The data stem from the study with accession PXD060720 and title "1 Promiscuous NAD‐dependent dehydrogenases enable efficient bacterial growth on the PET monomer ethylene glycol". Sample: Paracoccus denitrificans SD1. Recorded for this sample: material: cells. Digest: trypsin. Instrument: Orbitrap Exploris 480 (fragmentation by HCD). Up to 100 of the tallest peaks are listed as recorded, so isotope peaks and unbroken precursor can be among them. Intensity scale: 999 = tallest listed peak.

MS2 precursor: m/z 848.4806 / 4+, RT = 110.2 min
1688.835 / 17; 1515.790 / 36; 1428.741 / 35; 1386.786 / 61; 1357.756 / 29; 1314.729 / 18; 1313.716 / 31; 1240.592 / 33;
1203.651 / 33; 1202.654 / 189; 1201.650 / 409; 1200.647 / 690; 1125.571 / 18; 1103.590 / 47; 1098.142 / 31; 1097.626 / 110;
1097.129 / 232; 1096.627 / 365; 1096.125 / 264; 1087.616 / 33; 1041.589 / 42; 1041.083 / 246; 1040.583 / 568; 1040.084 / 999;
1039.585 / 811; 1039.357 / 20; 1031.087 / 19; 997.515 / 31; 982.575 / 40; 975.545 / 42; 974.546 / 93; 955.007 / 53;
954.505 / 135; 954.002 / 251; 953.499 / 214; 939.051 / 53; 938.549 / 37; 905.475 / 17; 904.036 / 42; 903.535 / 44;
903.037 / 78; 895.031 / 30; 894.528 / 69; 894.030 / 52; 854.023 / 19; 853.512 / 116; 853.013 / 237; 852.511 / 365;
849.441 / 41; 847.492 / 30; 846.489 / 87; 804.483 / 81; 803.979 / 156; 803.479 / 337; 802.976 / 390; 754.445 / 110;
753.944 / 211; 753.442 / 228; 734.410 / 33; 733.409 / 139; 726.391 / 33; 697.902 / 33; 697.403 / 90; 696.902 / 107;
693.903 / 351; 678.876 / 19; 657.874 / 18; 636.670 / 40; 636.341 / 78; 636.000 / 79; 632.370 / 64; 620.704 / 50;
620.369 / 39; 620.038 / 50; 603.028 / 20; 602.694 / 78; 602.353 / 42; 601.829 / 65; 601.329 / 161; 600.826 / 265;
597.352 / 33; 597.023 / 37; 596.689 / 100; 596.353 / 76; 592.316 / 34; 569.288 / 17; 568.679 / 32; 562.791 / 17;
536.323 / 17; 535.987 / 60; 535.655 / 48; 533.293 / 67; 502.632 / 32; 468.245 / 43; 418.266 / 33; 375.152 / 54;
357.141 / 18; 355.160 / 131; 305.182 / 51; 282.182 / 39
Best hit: RGGTLVVVRPEVELVVTASDIPEQITVDLTGK
Assignment confidence: very likely
Molecular formula: C149H256N40O49
Matched intensity: 81%
Bond coverage: 16 of 31
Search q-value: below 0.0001
Species: Paracoccus denitrificans
Observed mass: 3389.893 Da
Fragment assignments:
305.18: y3
355.16: PEQ internal
375.15: TASD internal
418.27: y4
468.25: IPEQ internal
502.63: b14^3
533.29: y5
535.66: b15^3
535.99: b15^3 isotope
536.32: b15^3 2nd isotope
568.68: b16^3
569.29: PEQIT internal
592.32: y11-17^2
600.83: y11^2
601.33: y11^2 isotope
601.83: y11^2 2nd isotope
602.35: b17^3
696.90: b13^2
697.40: b13^2 isotope
697.90: b13^2 2nd isotope
733.41: y7
734.41: y7 isotope
753.44: b14^2
753.94: b14^2 isotope
754.45: b14^2 2nd isotope
802.98: b15^2
803.48: b15^2 isotope
803.98: b15^2 2nd isotope
804.48: b15^2 3rd isotope
846.49: y8
847.49: y8 isotope
852.51: b16^2
853.01: b16^2 isotope
853.51: b16^2 2nd isotope
894.03: b17-18^2
894.53: b17-17^2
895.03: b17-17^2 isotope
903.04: b17^2
903.54: b17^2 isotope
904.04: b17^2 2nd isotope
938.55: b18^2
939.05: b18^2 isotope
974.55: y9
975.55: y9 isotope
1039.59: b20^2
1040.08: b20^2 isotope
1040.58: b20^2 2nd isotope
1041.08: b20^2 3rd isotope
1087.62: b21-17^2
1096.13: b21^2
1096.63: b21^2 isotope
1097.13: b21^2 2nd isotope
1097.63: b21^2 3rd isotope
1103.59: y10
1200.65: y11
1201.65: y11 isotope
1202.65: y11 2nd isotope
1203.65: y11 3rd isotope
1313.72: y12
1314.73: y12 isotope
1428.74: y13
1515.79: y14